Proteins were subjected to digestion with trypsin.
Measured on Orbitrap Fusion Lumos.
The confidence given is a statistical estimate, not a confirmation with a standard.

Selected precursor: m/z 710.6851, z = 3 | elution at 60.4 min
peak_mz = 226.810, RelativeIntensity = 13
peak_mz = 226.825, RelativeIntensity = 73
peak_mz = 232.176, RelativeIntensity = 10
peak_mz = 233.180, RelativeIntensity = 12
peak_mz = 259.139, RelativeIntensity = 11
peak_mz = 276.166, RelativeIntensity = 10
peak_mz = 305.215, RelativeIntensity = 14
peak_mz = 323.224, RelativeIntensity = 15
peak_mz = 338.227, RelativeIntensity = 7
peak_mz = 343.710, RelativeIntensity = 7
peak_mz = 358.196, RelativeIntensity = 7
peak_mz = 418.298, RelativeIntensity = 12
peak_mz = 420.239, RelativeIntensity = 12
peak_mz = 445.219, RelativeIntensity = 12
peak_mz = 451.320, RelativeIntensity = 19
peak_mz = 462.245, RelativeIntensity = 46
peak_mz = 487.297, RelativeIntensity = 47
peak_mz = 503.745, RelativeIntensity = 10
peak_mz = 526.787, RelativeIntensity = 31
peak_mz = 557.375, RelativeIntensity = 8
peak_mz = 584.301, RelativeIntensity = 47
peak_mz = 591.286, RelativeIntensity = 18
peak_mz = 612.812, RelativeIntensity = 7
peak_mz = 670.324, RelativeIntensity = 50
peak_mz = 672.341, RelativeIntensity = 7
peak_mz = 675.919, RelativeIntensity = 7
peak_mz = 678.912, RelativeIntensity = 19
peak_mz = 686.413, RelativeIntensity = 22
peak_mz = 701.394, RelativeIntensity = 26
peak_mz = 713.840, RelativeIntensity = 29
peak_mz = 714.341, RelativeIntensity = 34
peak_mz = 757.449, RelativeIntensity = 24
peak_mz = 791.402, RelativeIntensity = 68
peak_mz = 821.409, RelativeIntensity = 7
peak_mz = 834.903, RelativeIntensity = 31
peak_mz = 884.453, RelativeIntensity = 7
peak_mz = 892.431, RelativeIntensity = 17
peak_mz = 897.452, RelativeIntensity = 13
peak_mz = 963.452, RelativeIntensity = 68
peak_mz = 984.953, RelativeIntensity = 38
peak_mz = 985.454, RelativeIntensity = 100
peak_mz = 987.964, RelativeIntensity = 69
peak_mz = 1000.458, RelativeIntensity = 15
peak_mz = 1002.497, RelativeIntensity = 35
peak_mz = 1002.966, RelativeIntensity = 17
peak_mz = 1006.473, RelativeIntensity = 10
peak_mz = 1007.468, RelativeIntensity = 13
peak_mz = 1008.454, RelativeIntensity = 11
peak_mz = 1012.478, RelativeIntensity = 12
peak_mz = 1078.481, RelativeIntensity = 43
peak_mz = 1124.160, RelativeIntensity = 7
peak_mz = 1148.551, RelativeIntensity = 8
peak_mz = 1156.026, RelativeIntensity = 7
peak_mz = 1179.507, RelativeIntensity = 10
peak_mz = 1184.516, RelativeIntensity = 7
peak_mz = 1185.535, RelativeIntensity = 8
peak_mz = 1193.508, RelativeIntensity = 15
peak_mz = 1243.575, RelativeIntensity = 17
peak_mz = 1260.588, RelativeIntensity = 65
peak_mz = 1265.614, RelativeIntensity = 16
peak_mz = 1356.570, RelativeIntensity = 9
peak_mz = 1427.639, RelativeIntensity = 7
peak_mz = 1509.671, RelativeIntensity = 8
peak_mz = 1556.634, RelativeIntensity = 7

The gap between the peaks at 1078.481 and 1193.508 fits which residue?
The spacing comes out at 115.027. That corresponds to aspartate (D), residue mass 115.027.

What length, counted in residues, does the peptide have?
15 residues long.

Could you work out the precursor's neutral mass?
Result 2129.033 Da; calc: (m/z − 1.00728) × 3.

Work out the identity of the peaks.
y2 +TR (276.166) | y3 +W (462.245) | y4 +E (591.286) | y6 +SI (791.402) | y8 +GD (963.452) | y9 +N(+0.98) (1078.481) | y10 +D (1193.508) | y11 +Y (1356.570) | y13 +EA (1556.634) | b1 +(+304.21)-L (418.298) | b6++ (526.787) | b7++ +N(+0.98) (584.301) | b8++ +G (612.812) | b9++ +D (670.324) | b10++ +S (713.840) | b12++ +IE (834.903) | y2-NH3 (259.139) | y3-NH3 (445.219) | b2-NH3 (557.375) | b3-NH3 (686.413) | b3-NH3++ (343.710) | b4-NH3 (757.449) | intact tag (305.215) | b10++ 13C (714.341)

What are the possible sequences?
(+304.21)-LREAYDN(+0.98)GDSIEWTR
Match probability: 99%

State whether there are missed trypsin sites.
1, namely after R2.